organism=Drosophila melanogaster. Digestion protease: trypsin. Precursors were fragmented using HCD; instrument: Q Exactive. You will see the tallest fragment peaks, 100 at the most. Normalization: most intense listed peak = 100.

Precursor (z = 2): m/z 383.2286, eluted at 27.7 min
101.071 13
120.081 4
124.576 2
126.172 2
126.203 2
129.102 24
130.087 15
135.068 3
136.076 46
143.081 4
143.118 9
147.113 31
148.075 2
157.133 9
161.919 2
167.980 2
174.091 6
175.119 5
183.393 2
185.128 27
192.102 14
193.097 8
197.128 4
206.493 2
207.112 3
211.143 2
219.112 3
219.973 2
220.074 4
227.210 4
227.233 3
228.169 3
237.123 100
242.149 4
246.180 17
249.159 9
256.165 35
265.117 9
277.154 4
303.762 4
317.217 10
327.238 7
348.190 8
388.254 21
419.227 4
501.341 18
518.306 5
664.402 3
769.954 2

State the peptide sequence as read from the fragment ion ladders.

A neutral mass of 764.443 Da follows from the precursor at m/z 383.2286 with charge 2+.

y-ion ladder, read starting at the C-terminus, from H2O plus a proton (19.018):
y1 147.113: +128.095 = K
y2 246.180: +99.067 = V
y3 317.217: +71.037 = A
y4 388.254: +71.037 = A
y5 501.341: +113.087 = L/I
y6 664.402: +163.061 = Y
Intact peptide (MH+) less the final y ion: 101.05 = T

The match is the peptide TYIAAVK. Its calculated mass is 764.443 Da. Telling L from I takes more than these masses.

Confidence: confident, 99%
Identified fragments:
ion	m/z
y1	147.113
y2	246.180
y3	317.217
y4	388.254
y5	501.341
y6	664.402
b2	265.117
y1-H2O	129.102
y1-NH3	130.087
y2-H2O	228.169
a2	237.123
int AA	143.081
int IA-CO	157.133
int IA	185.128
int AAV	242.149
int YI-CO	249.159
int IAA	256.165
int YI	277.154
int YIA	348.190
int YIAA	419.227
immonium Y	136.076